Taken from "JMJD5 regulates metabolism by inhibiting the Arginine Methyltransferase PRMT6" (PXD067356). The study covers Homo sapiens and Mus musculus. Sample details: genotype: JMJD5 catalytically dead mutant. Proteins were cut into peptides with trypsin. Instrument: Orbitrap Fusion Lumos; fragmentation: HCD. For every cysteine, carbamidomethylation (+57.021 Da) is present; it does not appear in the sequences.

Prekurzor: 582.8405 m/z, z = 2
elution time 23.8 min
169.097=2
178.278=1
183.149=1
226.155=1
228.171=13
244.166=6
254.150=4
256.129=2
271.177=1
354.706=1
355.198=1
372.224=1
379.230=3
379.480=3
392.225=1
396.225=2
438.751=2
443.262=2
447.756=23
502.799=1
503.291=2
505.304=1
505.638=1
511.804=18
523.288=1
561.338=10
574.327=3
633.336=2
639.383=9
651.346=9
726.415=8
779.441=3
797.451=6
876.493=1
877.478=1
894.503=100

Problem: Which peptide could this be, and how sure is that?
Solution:
1) (carb)-VKPASPVAQPK | high, 90%

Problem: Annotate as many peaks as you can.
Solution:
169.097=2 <PA internal>
178.278=1 <?>
183.149=1 <?>
226.155=1 <y2-H2O>
228.171=13 <?>
244.166=6 <y2>
254.150=4 <b2-NH3>
256.129=2 <PAS internal>
271.177=1 <b2>
354.706=1 <y7-H2O²⁺>
355.198=1 <y3-NH3>
372.224=1 <y3>
379.230=3 <?>
379.480=3 <?>
392.225=1 <?>
396.225=2 <PVAQ internal>
438.751=2 <y9-H2O²⁺>
443.262=2 <y4>
447.756=23 <y9²⁺>
502.799=1 <y10-H2O²⁺>
503.291=2 <y10-NH3²⁺>
505.304=1 <?>
505.638=1 <?>
511.804=18 <y10²⁺>
523.288=1 <PASPVA internal>
561.338=10 <?>
574.327=3 <precursor-NH3²⁺>
633.336=2 <?>
639.383=9 <y6>
651.346=9 <?>
726.415=8 <y7>
779.441=3 <y8-H2O>
797.451=6 <y8>
876.493=1 <y9-H2O>
877.478=1 <y9-NH3>
894.503=100 <y9>

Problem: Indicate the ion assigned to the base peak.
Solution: The m/z 894.503 peak is y9, meaning the last 9 residues (PASPVAQPK), charge 1+.

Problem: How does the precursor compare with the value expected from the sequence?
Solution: The calculated m/z comes out at 582.8404, for an error of +0.2 ppm.

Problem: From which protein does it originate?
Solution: RNA-binding protein 33 (RBM33, Q96EV2, Homo sapiens), residues 761 to 771.